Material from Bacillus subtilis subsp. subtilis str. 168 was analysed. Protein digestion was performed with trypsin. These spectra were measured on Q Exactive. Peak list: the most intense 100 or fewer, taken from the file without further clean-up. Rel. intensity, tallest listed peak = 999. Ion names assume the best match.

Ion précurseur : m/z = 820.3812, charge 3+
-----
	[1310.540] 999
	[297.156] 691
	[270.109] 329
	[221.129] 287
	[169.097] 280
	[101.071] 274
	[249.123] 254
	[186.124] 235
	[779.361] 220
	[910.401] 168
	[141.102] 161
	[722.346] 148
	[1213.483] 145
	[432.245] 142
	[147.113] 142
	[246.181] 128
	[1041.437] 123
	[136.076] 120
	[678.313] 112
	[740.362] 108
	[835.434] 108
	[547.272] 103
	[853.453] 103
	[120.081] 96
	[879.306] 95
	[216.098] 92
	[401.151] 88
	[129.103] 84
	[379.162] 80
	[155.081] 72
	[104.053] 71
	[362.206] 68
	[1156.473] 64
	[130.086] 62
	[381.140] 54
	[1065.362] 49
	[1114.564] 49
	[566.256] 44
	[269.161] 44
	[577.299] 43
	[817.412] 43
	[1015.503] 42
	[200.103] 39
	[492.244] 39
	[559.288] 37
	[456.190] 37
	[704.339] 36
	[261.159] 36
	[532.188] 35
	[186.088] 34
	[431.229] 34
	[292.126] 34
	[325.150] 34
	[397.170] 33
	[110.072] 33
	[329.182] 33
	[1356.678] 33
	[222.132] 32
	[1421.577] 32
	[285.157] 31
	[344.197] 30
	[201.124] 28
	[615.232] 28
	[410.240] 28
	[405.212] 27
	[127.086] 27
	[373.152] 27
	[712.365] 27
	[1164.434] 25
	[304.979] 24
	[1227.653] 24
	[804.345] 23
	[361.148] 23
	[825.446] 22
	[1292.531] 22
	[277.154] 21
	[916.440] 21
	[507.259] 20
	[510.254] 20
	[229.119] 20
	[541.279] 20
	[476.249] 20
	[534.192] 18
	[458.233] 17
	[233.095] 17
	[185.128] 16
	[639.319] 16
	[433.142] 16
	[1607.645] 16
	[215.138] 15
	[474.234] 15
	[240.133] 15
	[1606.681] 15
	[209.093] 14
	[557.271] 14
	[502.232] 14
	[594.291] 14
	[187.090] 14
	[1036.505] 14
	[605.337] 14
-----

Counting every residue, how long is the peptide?
Number of residues: 22.

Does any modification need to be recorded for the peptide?
Nope.

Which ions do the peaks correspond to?
147.113 is y1 | 246.181 is y2 | 432.245 is y4 | 547.272 is y5 | 678.313 is y6 | 779.361 is y7 | 910.401 is y8 | 1041.437 is y9 | 1156.473 is y10 | 1213.483 is y11 | 1310.540 is y12 | 1606.681 is y15 | 249.123 is b2 | 362.206 is b3 | 577.299 is b5 | 740.362 is b6 | 853.453 is b7 | 129.103 is y1-18 | 130.086 is y1-17 | 1292.531 is y12-18 | 1421.577 is y13-17 | 344.197 is b3-18 | 431.229 is b4-18 | 559.288 is b5-18 | 722.346 is b6-18 | 835.434 is b7-18 | 221.129 is a2 | 712.365 is a6 | 825.446 is a7 | 127.086 is int PG-28 | 141.102 is int PA-28 | 155.081 is int PG | 169.097 is int PA | 200.103 is int AQ | 201.124 is int LS | 216.098 is int SQ | 229.119 is int EV | 233.095 is int MT | 261.159 is int FL | 270.109 is int PGD | 277.154 is int YL | 297.156 is int PAQ | 329.182 is int LSQ | 361.148 is int SQY-18 | 379.162 is int SQY | 401.151 is int PGDM | 405.212 is int QYL | 410.240 is int LPAQ | 433.142 is int MDGE | 476.249 is int FLSQ | 492.244 is int LSQY | 532.188 is int PGDMM | 566.256 is int PAQPGD | 101.071 is Imm-Q | 104.053 is Imm-M | 120.081 is Imm-F | 136.076 is Imm-Y | 222.132 is a2 iso1

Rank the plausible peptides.
- TFLSQYLPAQPGDMMTMDGEVK (prob. 0.99)

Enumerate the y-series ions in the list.
y1, y2, y4, y5, y6, y7, y8, y9, y10, y11, y12 and y15.